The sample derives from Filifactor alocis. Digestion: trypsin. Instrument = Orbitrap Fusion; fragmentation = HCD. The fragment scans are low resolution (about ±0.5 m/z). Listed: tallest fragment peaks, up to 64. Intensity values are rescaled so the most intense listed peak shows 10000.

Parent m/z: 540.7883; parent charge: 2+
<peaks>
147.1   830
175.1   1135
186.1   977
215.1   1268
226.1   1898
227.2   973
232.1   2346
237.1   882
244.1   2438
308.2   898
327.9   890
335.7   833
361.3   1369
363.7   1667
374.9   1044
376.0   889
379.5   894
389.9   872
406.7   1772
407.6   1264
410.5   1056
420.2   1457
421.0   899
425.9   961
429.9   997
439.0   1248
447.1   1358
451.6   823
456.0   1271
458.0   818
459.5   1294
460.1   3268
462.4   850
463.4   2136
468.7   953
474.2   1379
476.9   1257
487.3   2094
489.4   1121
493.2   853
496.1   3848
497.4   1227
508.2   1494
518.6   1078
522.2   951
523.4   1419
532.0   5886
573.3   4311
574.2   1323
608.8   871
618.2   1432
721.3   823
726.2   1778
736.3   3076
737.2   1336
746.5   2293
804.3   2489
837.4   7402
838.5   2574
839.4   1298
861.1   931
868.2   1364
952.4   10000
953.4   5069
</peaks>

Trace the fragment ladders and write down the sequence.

The precursor's neutral mass is 1079.562 Da, given m/z 540.7883 and charge 2+.

y ladder, read from the C-terminal end, beginning with water plus a proton (19.018):
y1 175.1: +156.1 = R
y2 232.1: +57.0 = G
y3 361.3: +129.2 = E
y4 460.1: +98.8 = V
y5 573.3: +113.2 = L/I
y6 736.3: +163.0 = Y
y7 837.4: +101.1 = T
y8 952.4: +115.0 = D
The whole peptide (MH+) lies 128.2 above the last y ion, matching K/Q

Reading from the N-terminal end, the b series starts at a proton (1.007):
b2 244.1: +243.1 = maybe D + K/Q, or E + N, or G + W, or R + S; order not shown
b4 508.2: +264.1 = maybe T + Y; order not shown

Sequence matched: KDTYLVEGR (theoretical mass 1079.561 Da). Telling L from I or K from Q takes more than these masses.

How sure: near certain, 99%
What each peak is: 175.1 y1+, 232.1 y2+, 361.3 y3+, 460.1 y4+, 573.3 y5+, 736.3 y6+, 837.4 y7+, 952.4 y8+, 476.9 y8++, 244.1 b2+, 508.2 b4+, 215.1 y2-NH3+, 226.1 b2-H2O+, 532.0 prec-H2O++, 574.2 y5+ M+1, 737.2 y6+ M+1, 838.5 y7+ M+1, 953.4 y8+ M+1